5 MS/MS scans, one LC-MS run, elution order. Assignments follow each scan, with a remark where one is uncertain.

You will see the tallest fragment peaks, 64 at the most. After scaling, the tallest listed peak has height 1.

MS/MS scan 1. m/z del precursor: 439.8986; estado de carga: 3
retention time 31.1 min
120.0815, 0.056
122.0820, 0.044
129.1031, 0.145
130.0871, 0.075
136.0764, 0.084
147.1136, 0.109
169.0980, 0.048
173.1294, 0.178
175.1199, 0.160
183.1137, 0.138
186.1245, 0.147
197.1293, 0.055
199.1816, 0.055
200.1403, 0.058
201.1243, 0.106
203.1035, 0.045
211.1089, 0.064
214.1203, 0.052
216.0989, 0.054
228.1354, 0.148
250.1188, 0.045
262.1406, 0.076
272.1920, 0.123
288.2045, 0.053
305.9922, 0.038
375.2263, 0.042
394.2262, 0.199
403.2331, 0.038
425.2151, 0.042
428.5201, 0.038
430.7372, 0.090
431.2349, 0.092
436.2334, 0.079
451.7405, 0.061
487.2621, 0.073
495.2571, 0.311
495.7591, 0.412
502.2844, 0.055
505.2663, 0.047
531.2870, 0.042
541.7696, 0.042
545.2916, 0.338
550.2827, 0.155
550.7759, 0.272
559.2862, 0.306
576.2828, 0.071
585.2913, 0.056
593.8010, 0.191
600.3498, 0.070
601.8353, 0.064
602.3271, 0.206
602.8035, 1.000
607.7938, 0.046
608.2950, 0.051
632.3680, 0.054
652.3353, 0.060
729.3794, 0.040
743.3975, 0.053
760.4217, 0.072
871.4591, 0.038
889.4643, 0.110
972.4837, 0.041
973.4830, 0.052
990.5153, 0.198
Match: LNVTEQEKIDK selected as M+1, probability 75%; else LN[Deamidated]VTEQEKIDK, probability 15%
Protein: Alpha-enolase (ENO1, P06733)
Interpreted peaks under the best match: y1-H2O at 129.10 | y1-NH3 at 130.09 | y1 at 147.11 | a2 at 200.14 | b2-NH3 at 211.11 | b2 at 228.14 | y2 at 262.14 | y3 at 375.23 | y7-H2O++ at 436.23 | y8++ at 495.76 | y9++ at 545.29 | y10-NH3++ at 593.80 | y5 at 632.37 | y6-NH3 at 743.40 | y6 at 760.42 | y7-H2O at 871.46 | y7 at 889.46 | y8-NH3 at 973.48 | y8 at 990.52

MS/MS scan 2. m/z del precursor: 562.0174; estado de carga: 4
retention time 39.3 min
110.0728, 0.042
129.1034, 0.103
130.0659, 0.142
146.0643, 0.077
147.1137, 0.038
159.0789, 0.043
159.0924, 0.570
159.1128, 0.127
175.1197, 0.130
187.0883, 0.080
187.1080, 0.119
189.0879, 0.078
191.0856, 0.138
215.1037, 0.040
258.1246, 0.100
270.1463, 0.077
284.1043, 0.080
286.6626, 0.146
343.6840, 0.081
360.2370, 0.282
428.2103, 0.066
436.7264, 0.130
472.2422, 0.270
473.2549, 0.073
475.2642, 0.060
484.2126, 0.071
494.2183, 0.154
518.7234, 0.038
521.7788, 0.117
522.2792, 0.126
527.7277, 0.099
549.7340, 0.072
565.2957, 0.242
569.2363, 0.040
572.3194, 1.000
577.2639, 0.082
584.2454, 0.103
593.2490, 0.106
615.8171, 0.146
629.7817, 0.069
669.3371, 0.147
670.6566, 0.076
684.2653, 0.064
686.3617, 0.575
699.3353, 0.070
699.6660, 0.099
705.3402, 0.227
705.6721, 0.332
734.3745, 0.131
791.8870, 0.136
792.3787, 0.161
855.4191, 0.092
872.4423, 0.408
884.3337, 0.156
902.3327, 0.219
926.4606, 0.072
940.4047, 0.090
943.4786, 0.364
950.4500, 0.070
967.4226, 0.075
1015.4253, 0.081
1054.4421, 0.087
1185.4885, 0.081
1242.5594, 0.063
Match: MSQSHEDSLTSVAWNPDGKR, probability 99%
Precursor error: +7.8 ppm | Matched intensity: 73% | Protein: WD repeat-containing protein 26 (WDR26, Q9H7D7)
Interpreted peaks: H immonium at 110.07 | y4+++ at 159.09 | SV-CO internal at 159.11 | y1 at 175.12 | SV internal at 187.11 | TS internal at 189.09 | a2 at 191.09 | AW internal at 258.12 | y5++ at 286.66 | y6++ at 343.68 | y3 at 360.24 | y7-NH3++ at 428.21 | y7++ at 436.73 | y8++ at 472.24 | y4 at 475.26 | y9++ at 521.78 | y9++ iso1 at 522.28 | b10-H2O++ at 549.73 | y10++ at 565.30 | y5 at 572.32 | b11-H2O++ at 593.25 | y11++ at 615.82 | y6-NH3 at 669.34 | y6 at 686.36 | y19+++ at 705.34 | y19+++ iso1 at 705.67 | y7-NH3 at 855.42 | y7 at 872.44 | b8-H2O at 884.33 | b8 at 902.33 | y8-NH3 at 926.46 | y8 at 943.48 | b9 at 1015.43 | b11-H2O at 1185.49

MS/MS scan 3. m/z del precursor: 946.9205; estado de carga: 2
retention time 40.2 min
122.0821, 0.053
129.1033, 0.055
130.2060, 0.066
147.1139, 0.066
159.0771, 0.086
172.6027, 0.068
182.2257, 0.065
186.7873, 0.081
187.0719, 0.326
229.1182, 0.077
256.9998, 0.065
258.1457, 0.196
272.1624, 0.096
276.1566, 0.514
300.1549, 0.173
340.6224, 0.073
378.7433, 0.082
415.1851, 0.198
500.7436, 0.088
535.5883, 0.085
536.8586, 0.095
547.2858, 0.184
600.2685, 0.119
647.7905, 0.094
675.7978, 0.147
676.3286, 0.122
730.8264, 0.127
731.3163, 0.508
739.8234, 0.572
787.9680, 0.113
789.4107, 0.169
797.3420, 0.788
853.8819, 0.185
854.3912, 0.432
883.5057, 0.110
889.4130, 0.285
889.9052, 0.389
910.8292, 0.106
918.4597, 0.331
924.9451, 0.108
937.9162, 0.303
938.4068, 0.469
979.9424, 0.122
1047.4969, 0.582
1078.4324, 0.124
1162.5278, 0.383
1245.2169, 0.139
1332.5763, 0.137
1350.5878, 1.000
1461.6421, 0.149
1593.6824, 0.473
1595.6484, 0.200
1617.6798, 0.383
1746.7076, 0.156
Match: DAIN[Deamidated]QGMDEELERDEK, probability 99%
Precursor error: +8.4 ppm | Matched intensity: 77% | Protein: Pyruvate dehydrogenase E1 component subunit beta, mitochondrial (PDHB, P11177)
Interpreted peaks: y1-H2O at 129.10 | y1 at 147.11 | a2 at 159.08 | b2 at 187.07 | IN[Deamidated] internal at 229.12 | y2-H2O at 258.15 | a3 at 272.16 | y2 at 276.16 | b3 at 300.15 | b4 at 415.19 | y4 at 547.29 | b6 at 600.27 | y11++ at 675.80 | y5 at 676.33 | y12-H2O++ at 730.83 | b7 at 731.32 | y12++ at 739.82 | y6 at 789.41 | y13++ at 797.34 | y14++ at 853.88 | y15++ at 889.41 | y7 at 918.46 | p-H2O++ at 937.92 | p-NH3++ at 938.41 | y8 at 1047.50 | y9 at 1162.53 | y11-H2O at 1332.58 | y11 at 1350.59 | y12-NH3 at 1461.64 | y13 at 1593.68 | b14 at 1617.68 | b15 at 1746.71

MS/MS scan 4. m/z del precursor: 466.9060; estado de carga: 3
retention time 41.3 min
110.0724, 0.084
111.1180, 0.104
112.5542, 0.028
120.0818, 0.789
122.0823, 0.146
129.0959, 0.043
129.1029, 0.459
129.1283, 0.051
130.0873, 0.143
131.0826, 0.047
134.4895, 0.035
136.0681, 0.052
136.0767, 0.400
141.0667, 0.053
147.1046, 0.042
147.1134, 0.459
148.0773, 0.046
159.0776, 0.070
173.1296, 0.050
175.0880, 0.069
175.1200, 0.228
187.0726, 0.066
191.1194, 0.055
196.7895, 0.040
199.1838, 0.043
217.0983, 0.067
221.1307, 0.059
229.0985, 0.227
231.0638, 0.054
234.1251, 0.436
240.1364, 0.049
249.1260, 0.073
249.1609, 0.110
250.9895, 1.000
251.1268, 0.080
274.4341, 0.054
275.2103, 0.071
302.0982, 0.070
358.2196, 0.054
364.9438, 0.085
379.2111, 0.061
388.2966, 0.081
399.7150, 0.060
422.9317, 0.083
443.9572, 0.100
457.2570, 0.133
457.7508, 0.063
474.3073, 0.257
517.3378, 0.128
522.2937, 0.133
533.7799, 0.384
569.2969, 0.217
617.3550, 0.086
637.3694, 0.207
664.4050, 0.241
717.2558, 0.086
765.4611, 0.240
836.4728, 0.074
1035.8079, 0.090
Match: NFAN[Deamidated]DATFEIKK, probability 99%
Precursor error: +9.6 ppm | Matched intensity: 42% | Protein: Pyruvate dehydrogenase E1 component subunit alpha, somatic form, mitochondrial (PDHA1, P08559)
Interpreted peaks: F immonium at 120.08 | y1-H2O at 129.10 | y1-NH3 at 130.09 | y1 at 147.11 | a2 at 234.13 | y2 at 275.21 | AN[Deamidated]D internal at 302.10 | y3 at 388.30 | y4 at 517.34 | y9++ at 533.78 | y10++ at 569.30 | y5 at 664.41 | y6 at 765.46

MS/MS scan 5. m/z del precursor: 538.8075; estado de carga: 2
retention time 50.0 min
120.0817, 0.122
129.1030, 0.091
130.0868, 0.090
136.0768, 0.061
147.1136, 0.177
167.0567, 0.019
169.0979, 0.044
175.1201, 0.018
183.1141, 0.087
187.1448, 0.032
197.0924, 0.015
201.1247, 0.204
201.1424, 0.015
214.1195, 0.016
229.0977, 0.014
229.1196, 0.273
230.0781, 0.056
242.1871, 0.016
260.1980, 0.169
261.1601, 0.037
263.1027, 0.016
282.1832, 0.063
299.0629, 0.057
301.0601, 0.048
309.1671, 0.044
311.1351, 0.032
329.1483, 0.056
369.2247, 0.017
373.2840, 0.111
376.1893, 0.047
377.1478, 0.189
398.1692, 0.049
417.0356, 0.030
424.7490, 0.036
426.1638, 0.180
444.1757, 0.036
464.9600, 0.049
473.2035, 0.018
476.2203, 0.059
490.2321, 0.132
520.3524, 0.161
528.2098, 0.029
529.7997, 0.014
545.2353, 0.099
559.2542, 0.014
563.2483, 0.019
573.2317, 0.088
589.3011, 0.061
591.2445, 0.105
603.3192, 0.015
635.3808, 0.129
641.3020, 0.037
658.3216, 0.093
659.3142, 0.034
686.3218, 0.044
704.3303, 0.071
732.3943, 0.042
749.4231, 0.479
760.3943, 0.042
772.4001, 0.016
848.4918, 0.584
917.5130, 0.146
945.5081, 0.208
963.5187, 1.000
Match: [Acetyl]-VSVNDFIIK, probability 99%
Precursor error: +8.4 ppm | Matched intensity: 56% | Protein: Pyruvate dehydrogenase protein X component, mitochondrial (PDHX, O00330)
Interpreted peaks: F immonium at 120.08 | y1-H2O at 129.10 | y1-NH3 at 130.09 | y1 at 147.11 | a2 at 201.12 | VN internal at 214.12 | b2 at 229.12 | ND internal at 230.08 | y2-H2O at 242.19 | y2 at 260.20 | FI internal at 261.16 | DF internal at 263.10 | VND internal at 329.15 | y3 at 373.28 | DFI internal at 376.19 | NDF internal at 377.15 | y7++ at 424.75 | VNDF internal at 476.22 | NDFI internal at 490.23 | y4 at 520.35 | p-H2O++ at 529.80 | y5 at 635.38 | b6-H2O at 686.32 | b6 at 704.33 | y6-NH3 at 732.39 | y6 at 749.42 | y7 at 848.49 | y8-H2O at 917.51

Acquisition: This sample is of Homo sapiens origin. enzyme=trypsin. Acquired with HCD fragmentation.